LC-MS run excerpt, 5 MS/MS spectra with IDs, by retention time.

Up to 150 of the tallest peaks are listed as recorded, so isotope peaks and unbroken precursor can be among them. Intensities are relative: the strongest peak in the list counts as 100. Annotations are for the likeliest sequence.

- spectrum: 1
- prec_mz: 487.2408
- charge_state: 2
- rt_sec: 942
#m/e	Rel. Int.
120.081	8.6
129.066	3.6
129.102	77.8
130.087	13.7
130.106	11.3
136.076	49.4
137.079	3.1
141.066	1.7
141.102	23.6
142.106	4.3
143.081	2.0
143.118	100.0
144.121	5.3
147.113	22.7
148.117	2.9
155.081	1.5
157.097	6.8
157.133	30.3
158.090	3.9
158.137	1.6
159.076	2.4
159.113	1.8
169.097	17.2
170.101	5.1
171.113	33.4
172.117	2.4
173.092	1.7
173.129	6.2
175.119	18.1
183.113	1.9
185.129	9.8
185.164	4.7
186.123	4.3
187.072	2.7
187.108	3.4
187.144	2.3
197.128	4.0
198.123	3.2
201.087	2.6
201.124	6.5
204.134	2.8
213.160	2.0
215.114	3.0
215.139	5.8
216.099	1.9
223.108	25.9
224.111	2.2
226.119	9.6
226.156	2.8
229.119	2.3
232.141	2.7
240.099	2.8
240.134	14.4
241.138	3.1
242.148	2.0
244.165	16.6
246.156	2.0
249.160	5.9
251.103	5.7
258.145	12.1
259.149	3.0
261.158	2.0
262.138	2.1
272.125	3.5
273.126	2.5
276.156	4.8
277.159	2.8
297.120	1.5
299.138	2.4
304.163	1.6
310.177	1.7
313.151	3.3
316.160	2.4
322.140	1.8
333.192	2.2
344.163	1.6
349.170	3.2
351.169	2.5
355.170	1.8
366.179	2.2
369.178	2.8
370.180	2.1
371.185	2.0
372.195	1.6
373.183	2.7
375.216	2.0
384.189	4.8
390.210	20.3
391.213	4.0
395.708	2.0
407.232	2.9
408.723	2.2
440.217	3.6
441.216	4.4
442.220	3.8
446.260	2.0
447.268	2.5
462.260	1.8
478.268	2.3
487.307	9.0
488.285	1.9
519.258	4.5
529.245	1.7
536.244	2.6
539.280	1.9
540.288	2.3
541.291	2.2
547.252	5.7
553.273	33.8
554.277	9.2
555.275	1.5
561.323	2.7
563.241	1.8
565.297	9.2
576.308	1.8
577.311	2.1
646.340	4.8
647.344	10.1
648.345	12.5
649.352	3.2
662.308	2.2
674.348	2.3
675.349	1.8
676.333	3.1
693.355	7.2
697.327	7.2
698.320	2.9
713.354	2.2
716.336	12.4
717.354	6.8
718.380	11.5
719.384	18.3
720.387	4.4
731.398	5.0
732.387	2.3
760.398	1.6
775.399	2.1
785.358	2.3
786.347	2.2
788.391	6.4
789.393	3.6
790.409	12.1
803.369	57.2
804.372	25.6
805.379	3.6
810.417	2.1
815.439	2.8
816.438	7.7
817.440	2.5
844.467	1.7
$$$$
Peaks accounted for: y1 +R 175.119; y2 +G 232.141; y3 +T 333.192; y4 +G 390.210; y5 +Y 553.273; y6 +Y 716.336; y7 +S 803.369; b2 +AV 171.113; b3 +S 258.145; y1-17 158.090; y2-17 215.114; y3-17 316.160; y4-18 372.195; y4-17 373.183; y5-17 536.244; y6-18 698.320; y7-18 785.358; y7-17 786.347; b3-18 240.134; a2 143.118; internal GT-18 141.066; internal GT 159.076; internal VS-28 159.113; internal VS-18 169.097; internal VS 187.108; internal GTG 216.099; internal SY-28 223.108; internal SY 251.103; internal YGT 322.140; Imm-Y 136.076; Imm-Y isotope 137.079; a2 isotope 144.121; internal VS-18 isotope 170.101; b2 isotope 172.117; internal SY-28 isotope 224.111; b3-18 isotope 241.138; b3 isotope 259.149; y4 isotope 391.213; y5 isotope 554.277; y5 2nd isotope 555.275; y7 isotope 804.372; y7 2nd isotope 805.379
Suggested sequence: AVSYYGTGR
Confidence: secure, 99%
Other candidates: none found

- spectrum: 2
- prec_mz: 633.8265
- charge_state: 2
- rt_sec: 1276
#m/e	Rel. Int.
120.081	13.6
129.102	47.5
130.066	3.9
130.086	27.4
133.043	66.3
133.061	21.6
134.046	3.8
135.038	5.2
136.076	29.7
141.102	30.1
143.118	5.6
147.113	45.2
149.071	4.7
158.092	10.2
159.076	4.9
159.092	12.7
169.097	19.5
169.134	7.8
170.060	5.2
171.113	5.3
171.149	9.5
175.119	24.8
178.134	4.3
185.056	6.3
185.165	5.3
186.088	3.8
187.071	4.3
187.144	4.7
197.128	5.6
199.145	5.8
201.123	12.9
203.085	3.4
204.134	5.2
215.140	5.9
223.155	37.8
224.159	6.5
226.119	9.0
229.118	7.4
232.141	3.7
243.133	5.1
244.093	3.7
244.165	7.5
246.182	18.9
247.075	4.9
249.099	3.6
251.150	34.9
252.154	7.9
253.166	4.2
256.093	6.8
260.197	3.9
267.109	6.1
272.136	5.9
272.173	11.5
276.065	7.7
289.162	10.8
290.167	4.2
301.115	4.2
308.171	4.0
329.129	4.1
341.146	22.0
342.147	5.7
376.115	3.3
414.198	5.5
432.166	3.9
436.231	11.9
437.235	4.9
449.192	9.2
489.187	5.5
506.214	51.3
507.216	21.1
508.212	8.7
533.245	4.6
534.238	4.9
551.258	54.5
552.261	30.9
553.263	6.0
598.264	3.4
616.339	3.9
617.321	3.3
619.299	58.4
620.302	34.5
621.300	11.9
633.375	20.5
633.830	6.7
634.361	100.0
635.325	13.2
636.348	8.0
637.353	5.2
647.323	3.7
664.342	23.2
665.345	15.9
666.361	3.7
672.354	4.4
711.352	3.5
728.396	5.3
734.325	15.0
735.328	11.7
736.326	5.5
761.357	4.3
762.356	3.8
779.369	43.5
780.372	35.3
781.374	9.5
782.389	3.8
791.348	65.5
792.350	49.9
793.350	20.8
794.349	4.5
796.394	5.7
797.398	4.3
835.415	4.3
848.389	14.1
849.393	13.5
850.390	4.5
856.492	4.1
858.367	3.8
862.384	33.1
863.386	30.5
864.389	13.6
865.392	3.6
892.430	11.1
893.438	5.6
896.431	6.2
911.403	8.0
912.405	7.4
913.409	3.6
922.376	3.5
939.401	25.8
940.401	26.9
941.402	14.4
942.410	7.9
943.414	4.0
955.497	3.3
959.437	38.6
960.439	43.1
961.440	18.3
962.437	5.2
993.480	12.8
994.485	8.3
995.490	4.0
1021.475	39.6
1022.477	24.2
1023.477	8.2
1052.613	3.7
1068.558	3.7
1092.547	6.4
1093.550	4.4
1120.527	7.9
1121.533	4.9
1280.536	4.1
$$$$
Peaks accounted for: y1 +K 147.113; y2 +V 246.182; b5 672.354; b6 +Y 835.415; b7 +G 892.430; b8 +E 1021.475; y1-18 129.102; y1-17 130.086; b2-17 253.166; a8 993.480; parent^2 633.830; Imm-Y 136.076; Imm-W 159.092; b7 isotope 893.438; a8 isotope 994.485; a8 2nd isotope 995.490; b8 isotope 1022.477; b8 2nd isotope 1023.477
Suggested sequence: IREWSYGEVK
Confidence: secure, 99%
Other candidates: none found

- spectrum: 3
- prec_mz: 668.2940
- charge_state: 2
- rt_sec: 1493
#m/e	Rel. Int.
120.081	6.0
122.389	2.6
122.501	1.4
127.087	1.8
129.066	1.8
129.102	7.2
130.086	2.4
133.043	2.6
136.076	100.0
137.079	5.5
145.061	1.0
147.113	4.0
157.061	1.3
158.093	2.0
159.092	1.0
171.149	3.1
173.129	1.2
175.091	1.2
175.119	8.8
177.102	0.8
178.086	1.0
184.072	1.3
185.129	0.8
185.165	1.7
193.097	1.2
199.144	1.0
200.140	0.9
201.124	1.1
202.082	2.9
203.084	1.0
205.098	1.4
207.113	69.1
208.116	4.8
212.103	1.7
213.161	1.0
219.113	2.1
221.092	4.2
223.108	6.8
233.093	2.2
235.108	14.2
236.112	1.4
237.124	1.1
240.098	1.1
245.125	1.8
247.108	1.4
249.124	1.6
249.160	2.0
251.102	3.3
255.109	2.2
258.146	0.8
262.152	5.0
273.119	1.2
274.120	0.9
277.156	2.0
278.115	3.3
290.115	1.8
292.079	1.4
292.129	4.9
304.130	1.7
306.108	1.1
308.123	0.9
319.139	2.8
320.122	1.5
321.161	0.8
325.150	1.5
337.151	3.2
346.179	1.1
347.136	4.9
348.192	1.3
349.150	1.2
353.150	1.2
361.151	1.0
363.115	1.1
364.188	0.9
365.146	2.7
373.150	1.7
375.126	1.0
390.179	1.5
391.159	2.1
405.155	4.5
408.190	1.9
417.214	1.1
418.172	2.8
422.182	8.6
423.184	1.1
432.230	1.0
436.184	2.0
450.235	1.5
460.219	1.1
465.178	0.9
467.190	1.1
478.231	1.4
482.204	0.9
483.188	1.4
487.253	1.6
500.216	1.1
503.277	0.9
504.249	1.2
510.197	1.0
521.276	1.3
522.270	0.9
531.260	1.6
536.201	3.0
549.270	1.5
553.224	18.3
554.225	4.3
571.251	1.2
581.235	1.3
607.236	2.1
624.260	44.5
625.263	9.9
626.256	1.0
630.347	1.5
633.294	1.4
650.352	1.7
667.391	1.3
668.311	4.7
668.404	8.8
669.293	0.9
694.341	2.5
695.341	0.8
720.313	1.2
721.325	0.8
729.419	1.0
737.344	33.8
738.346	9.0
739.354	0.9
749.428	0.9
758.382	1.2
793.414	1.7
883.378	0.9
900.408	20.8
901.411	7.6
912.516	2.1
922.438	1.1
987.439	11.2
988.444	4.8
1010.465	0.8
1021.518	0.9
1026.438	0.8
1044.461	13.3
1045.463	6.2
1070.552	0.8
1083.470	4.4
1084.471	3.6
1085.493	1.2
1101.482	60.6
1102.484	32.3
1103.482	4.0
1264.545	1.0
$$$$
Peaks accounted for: y1 +R 175.119; y2 +S 262.152; y3 +C[+57.0215] 422.182; y4 +M 553.224; y5 +A 624.260; y6 +L 737.344; y7 +Y 900.408; y8 +S 987.439; y9 +G 1044.461; y10 +G 1101.482; y11 +Y 1264.545; b2 +AY 235.108; b3 +G 292.129; b4 +G 349.150; b5 +S 436.184; y1-17 158.093; y2-17 245.125; y3-17 405.155; y4-17 536.201; y5-17 607.236; y6-17 720.313; y7-17 883.378; y10-18 1083.470; b5-18 418.172; b6-18 581.235; a2 207.113; a5 408.190; internal GS 145.061; internal AM-28 175.091; internal GGS-18 184.072; internal LA 185.129; internal YG-28 193.097; internal GGS 202.082; internal AM 203.084; internal YG 221.092; internal SY-28 223.108; internal SY-18 233.093; internal YL-28 249.160; internal SY 251.102; internal YL 277.156; internal YGG 278.115; internal GSY-18 290.115; internal MC[+57.0215] 292.079; internal GSY 308.123; internal SYL-18 346.179; internal YLA 348.192; internal AMC[+57.0215] 363.115; internal SYL 364.188; internal YGGS 365.146; Imm-C(cam) 133.043; Imm-Y 136.076; Imm-Y isotope 137.079; a2 isotope 208.116; b2 isotope 236.112; y3 isotope 423.184; y4 isotope 554.225; y5 isotope 625.263; y6 isotope 738.346; y6 2nd isotope 739.354; y7 isotope 901.411; y8 isotope 988.444; y9 isotope 1045.463; y10-18 isotope 1084.471; y10 isotope 1102.484; y10 2nd isotope 1103.482
Suggested sequence: AYGGSYLAMC[+57.0215]SR
Confidence: secure, 99%
Other candidates: none found

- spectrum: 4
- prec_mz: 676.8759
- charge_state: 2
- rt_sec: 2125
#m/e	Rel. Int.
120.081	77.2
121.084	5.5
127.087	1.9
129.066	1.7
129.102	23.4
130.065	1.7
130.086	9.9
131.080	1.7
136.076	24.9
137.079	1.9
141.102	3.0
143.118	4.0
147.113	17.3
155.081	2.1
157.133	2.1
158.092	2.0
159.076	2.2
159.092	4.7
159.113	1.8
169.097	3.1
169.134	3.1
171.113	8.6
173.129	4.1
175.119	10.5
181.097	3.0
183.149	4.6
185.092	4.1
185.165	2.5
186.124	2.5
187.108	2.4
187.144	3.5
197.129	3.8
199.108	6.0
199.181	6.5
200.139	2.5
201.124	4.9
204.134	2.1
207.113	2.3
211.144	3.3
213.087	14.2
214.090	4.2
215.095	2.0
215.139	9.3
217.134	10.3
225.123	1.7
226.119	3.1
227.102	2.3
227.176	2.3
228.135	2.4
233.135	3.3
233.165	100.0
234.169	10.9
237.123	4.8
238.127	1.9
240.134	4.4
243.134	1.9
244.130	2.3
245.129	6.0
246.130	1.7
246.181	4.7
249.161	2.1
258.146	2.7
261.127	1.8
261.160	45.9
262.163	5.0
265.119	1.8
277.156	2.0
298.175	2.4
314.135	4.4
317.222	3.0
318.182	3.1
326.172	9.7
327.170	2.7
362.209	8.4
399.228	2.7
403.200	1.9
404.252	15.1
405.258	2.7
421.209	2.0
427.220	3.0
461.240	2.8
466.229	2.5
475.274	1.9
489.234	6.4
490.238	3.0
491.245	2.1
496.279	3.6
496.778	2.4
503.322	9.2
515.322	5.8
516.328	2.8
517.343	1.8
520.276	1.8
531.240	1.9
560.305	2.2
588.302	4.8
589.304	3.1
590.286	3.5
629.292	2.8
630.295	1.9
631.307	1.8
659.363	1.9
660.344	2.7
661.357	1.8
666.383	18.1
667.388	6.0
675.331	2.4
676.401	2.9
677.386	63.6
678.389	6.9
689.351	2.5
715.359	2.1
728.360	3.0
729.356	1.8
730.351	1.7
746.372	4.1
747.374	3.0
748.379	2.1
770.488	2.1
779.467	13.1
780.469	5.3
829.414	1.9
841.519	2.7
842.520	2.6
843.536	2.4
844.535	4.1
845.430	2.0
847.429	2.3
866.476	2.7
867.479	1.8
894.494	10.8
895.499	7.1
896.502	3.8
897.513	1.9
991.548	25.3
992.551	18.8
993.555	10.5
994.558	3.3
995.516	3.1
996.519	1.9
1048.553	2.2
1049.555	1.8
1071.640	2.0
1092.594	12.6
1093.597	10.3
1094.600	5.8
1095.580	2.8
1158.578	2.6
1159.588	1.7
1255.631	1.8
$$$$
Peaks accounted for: y1 +K 147.113; y2 +V 246.181; y3 +A 317.222; y4 +S 404.252; y5 +V 503.322; y6 +Y 666.383; y7 +I 779.467; y8 +D 894.494; y9 +P 991.548; y9^2 496.279; y10 +T 1092.594; b2 +FI 261.160; b3 +T 362.209; y1-18 129.102; y1-17 130.086; a2 233.165; internal SA-28 131.080; internal AV-28 143.118; internal SA 159.076; internal VS-28 159.113; internal VS-18 169.097; internal AV 171.113; internal TP-18 181.097; internal PD-28 185.092; internal VS 187.108; internal IT-28 187.144; internal IT-18 197.129; internal TP 199.108; internal PD 213.087; internal IT 215.139; internal VSA-18 240.134; internal IY-28 249.161; internal VSA 258.146; internal IY 277.156; internal TPD 314.135; internal PDI 326.172; internal YVSA 421.209; internal ITPD 427.220; internal PDIY 489.234; internal PDIYV 588.302; internal PDIYVS 675.331; Imm-F 120.081; Imm-Y 136.076; Imm-F isotope 121.084; Imm-Y isotope 137.079; internal PD isotope 214.090; a2 isotope 234.169; b2 isotope 262.163; y4 isotope 405.258; internal PDIY isotope 490.238; internal PDIY 2nd isotope 491.245; y9^2 isotope 496.778; internal PDIYV isotope 589.304; y6 isotope 667.388; y7 isotope 780.469; y8 isotope 895.499; y8 2nd isotope 896.502; y8 3rd isotope 897.513; y9 isotope 992.551; y9 2nd isotope 993.555; y9 3rd isotope 994.558; y10 isotope 1093.597; y10 2nd isotope 1094.600
Suggested sequence: FITPDIYVSAVK
Confidence: secure, 99%
Other candidates: none found

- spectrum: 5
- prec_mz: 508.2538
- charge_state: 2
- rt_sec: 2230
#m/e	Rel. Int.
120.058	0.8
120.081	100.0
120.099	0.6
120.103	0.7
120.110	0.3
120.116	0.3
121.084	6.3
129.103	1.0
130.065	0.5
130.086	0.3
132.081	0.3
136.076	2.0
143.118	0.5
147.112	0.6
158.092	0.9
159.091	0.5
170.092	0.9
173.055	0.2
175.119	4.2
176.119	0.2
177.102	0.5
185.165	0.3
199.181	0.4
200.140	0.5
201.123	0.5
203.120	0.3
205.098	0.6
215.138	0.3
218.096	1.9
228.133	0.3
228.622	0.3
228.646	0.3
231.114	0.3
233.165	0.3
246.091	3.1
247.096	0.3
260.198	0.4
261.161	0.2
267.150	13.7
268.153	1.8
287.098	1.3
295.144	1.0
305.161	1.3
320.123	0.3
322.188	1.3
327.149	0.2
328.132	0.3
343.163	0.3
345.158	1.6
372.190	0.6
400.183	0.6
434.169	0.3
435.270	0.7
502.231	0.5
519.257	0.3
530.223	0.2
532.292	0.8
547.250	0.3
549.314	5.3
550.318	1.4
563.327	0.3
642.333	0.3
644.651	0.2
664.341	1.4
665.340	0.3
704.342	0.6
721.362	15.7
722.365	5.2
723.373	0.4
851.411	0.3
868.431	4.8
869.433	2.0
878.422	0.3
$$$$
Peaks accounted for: y1 +R 175.119; y2 +F 322.188; y3 +L 435.270; y4 +N 549.314; y5 +D 664.341; y6 +G 721.362; y7 +F 868.431; b2 +FF 295.144; y1-17 158.092; y2-17 305.161; y4-17 532.292; y6-17 704.342; y7-17 851.411; a2 267.150; internal GD 173.055; internal FG-28 177.102; internal NL-28 200.140; internal FG 205.098; internal NL 228.133; internal LF-28 233.165; internal LF 261.161; internal GDN 287.098; internal FGD 320.123; internal DNL 343.163; internal GDNL 400.183; internal FGDN 434.169; Imm-F 120.081; a2 isotope 268.153; y4 isotope 550.318; y5 isotope 665.340; y6 isotope 722.365; y6 2nd isotope 723.373; y7 isotope 869.433
Suggested sequence: FFGDNLFR
Confidence: secure, 99%
Other candidates: none found

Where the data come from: Proteolysis was carried out with trypsin. Recorded with HCD fragmentation (instrument: Q Exactive HF).